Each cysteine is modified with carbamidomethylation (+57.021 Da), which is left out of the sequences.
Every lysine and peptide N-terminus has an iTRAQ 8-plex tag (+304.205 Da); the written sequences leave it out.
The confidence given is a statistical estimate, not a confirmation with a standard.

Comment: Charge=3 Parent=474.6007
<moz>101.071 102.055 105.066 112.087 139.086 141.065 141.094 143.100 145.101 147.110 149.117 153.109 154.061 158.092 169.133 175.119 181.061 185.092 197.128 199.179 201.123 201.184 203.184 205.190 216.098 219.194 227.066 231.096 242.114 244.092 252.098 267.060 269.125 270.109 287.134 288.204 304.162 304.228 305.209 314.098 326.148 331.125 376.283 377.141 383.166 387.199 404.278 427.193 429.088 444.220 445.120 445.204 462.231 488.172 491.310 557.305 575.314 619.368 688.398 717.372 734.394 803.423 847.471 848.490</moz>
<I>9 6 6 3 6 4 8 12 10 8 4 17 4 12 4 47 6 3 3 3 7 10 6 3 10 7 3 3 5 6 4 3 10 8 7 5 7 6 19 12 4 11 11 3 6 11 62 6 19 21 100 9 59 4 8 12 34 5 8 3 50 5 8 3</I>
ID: VSQDLIGTER - 99%
Molecular formula: C53[13C]7H104N17[15N]O21
Error: -1.8 ppm
Bonds covered: 8 of 9
From protein: Inhibitor of nuclear factor kappa-B kinase-interacting protein (Ikbip, Q5EAJ6)
Annotated peaks:
* 101.071 = Imm-Q
* 102.055 = Imm-E
* 112.087 = Imm-R-NH3
* 158.092 = y1-NH3
* 175.119 = y1
* 216.098 = SQ internal
* 231.096 = TE internal
* 244.092 = QD internal
* 287.134 = y2-NH3
* 304.162 = y2
* 305.209 = tag ion
* 331.125 = SQD internal
* 376.283 = a1
* 387.199 = y3-H2O
* 404.278 = b1
* 444.220 = y4-H2O
* 445.204 = y4-NH3
* 462.231 = y4
* 491.310 = b2
* 557.305 = y5-H2O
* 575.314 = y5
* 619.368 = b3
* 688.398 = y6
* 717.372 = b4-NH3
* 734.394 = b4
* 803.423 = y7
* 847.471 = b5

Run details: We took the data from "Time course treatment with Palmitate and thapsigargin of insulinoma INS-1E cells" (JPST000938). Sample organism: Rattus rattus. The sample: material: INS-1E insulinoma cells; strain: INS-1E. Digestion of the proteins employed trypsin. The peptide ions were fragmented by HCD; the mass spectrometer was LTQ Orbitrap Velos.